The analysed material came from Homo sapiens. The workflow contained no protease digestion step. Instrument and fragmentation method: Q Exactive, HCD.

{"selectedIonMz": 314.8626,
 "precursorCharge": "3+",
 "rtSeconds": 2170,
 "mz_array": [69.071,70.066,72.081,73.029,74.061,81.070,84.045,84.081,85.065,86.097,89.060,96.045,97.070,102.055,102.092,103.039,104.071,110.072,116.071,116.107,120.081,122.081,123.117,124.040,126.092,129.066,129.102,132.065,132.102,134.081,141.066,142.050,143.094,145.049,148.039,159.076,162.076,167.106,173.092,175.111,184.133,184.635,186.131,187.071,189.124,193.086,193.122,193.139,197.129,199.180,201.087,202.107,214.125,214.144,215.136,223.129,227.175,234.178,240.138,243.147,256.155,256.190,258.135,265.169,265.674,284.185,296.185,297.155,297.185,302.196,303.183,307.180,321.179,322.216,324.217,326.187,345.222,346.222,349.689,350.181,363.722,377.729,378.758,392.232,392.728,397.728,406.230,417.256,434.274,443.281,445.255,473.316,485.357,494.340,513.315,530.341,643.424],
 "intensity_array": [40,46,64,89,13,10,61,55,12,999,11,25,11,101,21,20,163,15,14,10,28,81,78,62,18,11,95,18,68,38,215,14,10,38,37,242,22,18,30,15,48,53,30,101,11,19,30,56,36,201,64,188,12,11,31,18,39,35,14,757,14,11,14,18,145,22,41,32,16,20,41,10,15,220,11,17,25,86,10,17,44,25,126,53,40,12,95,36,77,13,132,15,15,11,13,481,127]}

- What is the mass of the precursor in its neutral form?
  Using (m/z − 1.00728) × 3, the mass is 941.566 Da.

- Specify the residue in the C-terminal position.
  That is leucine or isoleucine (L/I).

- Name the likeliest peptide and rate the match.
  GEIIGKRGI [very high, 99%]

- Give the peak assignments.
  86.10	L/I immonium
530.34	y5
159.08	a2
322.22	y6^2
265.67	y5^2
643.42	y6
378.76	y7^2
102.06	E immonium
187.07	b2
434.27	y8-H2O^2
132.10	y1
84.05	E-H2O immonium
84.08	K-NH3 immonium
377.73	b7^2
345.22	y3
473.32	y4
513.32	y5-NH3
443.28	y8^2
397.73	b8-NH3^2
189.12	y2

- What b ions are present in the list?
  b2 and b7.

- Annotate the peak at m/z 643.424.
  The ion y6 gives the peak at m/z 643.424; it corresponds to the last 6 residues (IGKRGI), charge 1+.

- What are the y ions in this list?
  y1, y2, y3, y4, y5, y6, y7 and y8.